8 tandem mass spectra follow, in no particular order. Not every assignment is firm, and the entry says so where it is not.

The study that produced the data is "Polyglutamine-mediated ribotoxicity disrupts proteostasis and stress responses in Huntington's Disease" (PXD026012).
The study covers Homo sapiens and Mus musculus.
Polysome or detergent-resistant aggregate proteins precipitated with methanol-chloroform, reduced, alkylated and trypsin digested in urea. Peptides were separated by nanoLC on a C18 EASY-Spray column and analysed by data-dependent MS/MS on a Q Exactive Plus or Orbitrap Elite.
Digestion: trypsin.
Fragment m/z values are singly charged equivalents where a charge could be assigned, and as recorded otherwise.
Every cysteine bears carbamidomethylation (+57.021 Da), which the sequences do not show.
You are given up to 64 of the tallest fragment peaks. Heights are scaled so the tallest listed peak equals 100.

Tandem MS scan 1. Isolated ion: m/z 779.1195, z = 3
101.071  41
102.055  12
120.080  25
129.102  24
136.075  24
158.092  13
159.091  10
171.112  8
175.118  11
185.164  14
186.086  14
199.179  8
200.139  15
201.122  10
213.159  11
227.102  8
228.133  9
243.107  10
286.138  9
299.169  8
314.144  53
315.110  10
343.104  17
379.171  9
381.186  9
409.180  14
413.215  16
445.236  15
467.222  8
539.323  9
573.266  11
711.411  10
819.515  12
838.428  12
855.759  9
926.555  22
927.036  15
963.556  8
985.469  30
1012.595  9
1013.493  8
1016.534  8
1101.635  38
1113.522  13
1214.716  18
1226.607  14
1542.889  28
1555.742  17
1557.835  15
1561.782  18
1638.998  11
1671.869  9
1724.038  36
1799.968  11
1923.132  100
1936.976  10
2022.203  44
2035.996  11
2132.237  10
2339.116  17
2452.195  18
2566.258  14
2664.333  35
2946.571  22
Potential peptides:
1) NAQVAQSPVLLLGGAASTLLQKR (0.90)
Fragment annotation: 101.071 (imm. Q); 158.092 (a2); 175.118 (y1); 186.086 (b2); 228.133 (internal LGG); 299.169 (internal AQV); 314.144 (b3); 413.215 (b4); 467.222 (b5-NH3); 926.555 (y18^2); 1101.635 (y11); 1214.716 (y12); 1724.038 (y17); 1923.132 (y19); 2022.203 (y20); 2132.237 (y21-H2O)

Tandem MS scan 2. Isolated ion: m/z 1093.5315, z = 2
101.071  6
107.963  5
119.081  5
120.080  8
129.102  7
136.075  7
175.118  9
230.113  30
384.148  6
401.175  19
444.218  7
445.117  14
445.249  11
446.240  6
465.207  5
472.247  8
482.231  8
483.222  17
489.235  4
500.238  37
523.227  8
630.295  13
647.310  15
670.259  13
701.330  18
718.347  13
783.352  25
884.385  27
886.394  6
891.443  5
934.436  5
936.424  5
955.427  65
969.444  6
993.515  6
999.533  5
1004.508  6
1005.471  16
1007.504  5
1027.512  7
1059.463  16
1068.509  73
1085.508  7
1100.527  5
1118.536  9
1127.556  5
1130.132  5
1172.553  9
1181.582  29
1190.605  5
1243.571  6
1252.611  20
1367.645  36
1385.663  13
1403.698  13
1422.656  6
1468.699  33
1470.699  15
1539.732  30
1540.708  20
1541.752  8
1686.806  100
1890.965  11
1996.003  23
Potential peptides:
1) TQGNVFATDAILATLM(+15.99)SCTR (0.99)
Fragment annotation: 101.071 (imm. Q); 120.080 (imm. F); 175.118 (y1); 230.113 (b2); 384.148 (b4-NH3); 401.175 (b4); 472.247 (a5); 482.231 (b5-H2O); 483.222 (b5-NH3); 500.238 (b5); 523.227 (y4); 630.295 (b6-NH3); 647.310 (b6); 670.259 (y5); 701.330 (b7-NH3); 718.347 (b7); 783.352 (y6); 884.385 (y7); 934.436 (b9); 955.427 (y8); 1004.508 (y9-CH4SO); 1005.471 (b10); 1068.509 (y9); 1100.527 (b11-H2O); 1118.536 (b11); 1181.582 (y10); 1252.611 (y11); 1367.645 (y12); 1403.698 (b14); 1468.699 (y13); 1539.732 (y14); 1686.806 (y15)

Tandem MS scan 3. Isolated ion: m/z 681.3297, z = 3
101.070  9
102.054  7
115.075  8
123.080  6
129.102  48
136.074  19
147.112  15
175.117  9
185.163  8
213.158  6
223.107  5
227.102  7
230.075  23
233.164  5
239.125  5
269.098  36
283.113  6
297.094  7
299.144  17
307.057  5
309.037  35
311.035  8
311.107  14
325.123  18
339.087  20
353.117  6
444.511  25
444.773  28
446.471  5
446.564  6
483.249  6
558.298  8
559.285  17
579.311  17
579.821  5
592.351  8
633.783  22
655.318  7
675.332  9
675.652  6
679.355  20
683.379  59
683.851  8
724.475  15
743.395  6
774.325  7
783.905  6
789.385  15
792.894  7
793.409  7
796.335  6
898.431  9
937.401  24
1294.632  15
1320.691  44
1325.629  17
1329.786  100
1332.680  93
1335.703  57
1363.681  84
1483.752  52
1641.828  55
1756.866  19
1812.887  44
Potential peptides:
1) DNGNGTYSCSYVPRKPVK (0.90)
Fragment annotation: 129.102 (y1-H2O); 136.074 (imm. Y); 147.112 (y1); 230.075 (b2); 675.652 (parent-NH3^3); 724.475 (y6); 783.905 (y13-H2O^2); 898.431 (y16-NH3^2); 1320.691 (y11); 1483.752 (y12); 1641.828 (y14); 1812.887 (y16)

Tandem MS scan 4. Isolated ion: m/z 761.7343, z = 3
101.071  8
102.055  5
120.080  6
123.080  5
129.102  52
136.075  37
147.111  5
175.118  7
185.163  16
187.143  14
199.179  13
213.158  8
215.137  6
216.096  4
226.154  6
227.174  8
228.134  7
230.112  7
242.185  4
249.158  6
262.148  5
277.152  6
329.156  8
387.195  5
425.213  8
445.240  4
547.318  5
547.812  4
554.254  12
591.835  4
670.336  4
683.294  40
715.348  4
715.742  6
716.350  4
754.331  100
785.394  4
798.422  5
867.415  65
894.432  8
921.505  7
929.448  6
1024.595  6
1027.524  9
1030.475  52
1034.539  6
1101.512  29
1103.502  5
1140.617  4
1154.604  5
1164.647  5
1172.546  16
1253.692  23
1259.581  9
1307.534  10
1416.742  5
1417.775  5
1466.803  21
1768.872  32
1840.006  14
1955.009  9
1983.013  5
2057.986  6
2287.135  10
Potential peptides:
1) IIKPTLTQESAAYIAEEYSR (0.99)
Fragment annotation: 101.071 (imm. Q); 102.055 (imm. E); 136.075 (imm. Y); 175.118 (y1); 187.143 (internal TL-CO); 199.179 (a2); 215.137 (internal TL); 226.154 (internal KP); 227.174 (b2); 230.112 (internal TQ); 242.185 (internal IK); 249.158 (internal YI-CO); 262.148 (y2); 277.152 (internal YI); 425.213 (y3); 554.254 (y4); 591.835 (b11^2); 670.336 (internal PTLTQE); 683.294 (y5); 754.331 (y6); 867.415 (y7); 1024.595 (b9); 1030.475 (y8); 1101.512 (y9); 1164.647 (b11-H2O); 1172.546 (y10); 1253.692 (b12); 1259.581 (y11)

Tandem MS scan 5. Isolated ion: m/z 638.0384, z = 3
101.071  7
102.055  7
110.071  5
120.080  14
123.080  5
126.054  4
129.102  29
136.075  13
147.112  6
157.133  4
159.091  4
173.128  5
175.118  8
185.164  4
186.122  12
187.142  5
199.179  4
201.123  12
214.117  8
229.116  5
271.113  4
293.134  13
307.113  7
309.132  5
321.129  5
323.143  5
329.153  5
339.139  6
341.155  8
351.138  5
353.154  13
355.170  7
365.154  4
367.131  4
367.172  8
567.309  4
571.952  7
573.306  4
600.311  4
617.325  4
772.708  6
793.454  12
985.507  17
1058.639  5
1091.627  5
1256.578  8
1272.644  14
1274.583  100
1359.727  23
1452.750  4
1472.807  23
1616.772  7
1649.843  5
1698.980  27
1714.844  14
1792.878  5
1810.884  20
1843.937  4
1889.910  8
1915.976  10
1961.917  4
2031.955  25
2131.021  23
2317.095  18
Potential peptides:
1) NVLLLGEDGAGKTSLIRR (0.90)
Fragment annotation: 102.055 (imm. E); 175.118 (y1); 186.122 (a2); 214.117 (b2); 793.454 (y15^2); 1058.639 (y10); 1359.727 (y13); 1472.807 (y14); 1698.980 (y16)

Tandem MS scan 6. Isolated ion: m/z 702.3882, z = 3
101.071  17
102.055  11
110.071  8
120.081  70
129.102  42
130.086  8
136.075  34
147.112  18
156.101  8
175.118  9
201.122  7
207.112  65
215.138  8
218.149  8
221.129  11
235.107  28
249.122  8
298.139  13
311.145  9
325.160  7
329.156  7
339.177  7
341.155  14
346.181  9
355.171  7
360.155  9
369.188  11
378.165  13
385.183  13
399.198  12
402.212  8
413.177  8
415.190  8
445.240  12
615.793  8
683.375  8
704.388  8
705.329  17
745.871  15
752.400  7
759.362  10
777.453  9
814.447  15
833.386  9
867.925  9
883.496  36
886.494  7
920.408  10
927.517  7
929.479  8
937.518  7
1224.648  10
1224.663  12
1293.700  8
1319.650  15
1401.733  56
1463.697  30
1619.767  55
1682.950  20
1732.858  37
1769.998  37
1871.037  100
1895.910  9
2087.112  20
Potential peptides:
1) SFTSEDDLVKLQILNLAAK (0.90)
Fragment annotation: 101.071 (imm. Q); 102.055 (imm. E); 120.081 (imm. F); 129.102 (y1-H2O); 130.086 (y1-NH3); 147.112 (y1); 201.122 (y2-NH3); 207.112 (a2); 218.149 (y2); 235.107 (b2); 777.453 (y14^2); 927.517 (y17-NH3^2); 1682.950 (y15); 1769.998 (y16); 1871.037 (y17)

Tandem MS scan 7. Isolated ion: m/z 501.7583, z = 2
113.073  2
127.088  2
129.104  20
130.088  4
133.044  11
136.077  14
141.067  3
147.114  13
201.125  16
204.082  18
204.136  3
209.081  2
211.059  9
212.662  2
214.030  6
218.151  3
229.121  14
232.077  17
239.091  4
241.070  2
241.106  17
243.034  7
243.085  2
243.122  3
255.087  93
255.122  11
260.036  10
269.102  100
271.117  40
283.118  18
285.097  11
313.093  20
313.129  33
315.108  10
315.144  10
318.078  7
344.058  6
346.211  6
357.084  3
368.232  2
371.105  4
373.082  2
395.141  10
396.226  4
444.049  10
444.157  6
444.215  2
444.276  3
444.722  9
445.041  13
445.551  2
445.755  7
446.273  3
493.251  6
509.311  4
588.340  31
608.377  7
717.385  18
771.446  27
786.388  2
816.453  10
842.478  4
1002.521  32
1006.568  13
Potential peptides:
1) CAYVYKAK (0.99)
Fragment annotation: 129.104 (y1-H2O); 130.088 (y1-NH3); 133.044 (a1); 136.077 (imm. Y); 147.114 (y1); 201.125 (y2-NH3); 204.082 (a2); 218.151 (y2); 232.077 (b2); 395.141 (b3); 493.251 (parent-NH3^2); 509.311 (y4); 608.377 (y5); 771.446 (y6); 842.478 (y7); 1002.521 (parent)

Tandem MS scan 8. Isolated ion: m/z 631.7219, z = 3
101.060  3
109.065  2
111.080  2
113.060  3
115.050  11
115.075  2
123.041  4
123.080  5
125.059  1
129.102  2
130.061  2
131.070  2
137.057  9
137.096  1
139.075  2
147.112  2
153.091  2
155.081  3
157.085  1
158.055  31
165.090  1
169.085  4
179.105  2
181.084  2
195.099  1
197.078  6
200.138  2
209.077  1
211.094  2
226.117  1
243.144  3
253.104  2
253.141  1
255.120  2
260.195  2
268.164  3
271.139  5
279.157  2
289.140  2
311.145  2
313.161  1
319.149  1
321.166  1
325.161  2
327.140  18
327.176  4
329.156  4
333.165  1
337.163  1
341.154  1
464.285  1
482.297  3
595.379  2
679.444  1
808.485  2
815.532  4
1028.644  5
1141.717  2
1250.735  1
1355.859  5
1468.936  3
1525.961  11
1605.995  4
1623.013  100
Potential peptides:
1) KPDLSPLKLTILANELK (0.60)
2) other (0.40)
Fragment annotation: 129.102 (y1-H2O); 147.112 (y1); 243.144 (y4-H2O^2); 260.195 (y2); 808.485 (b15-H2O^2)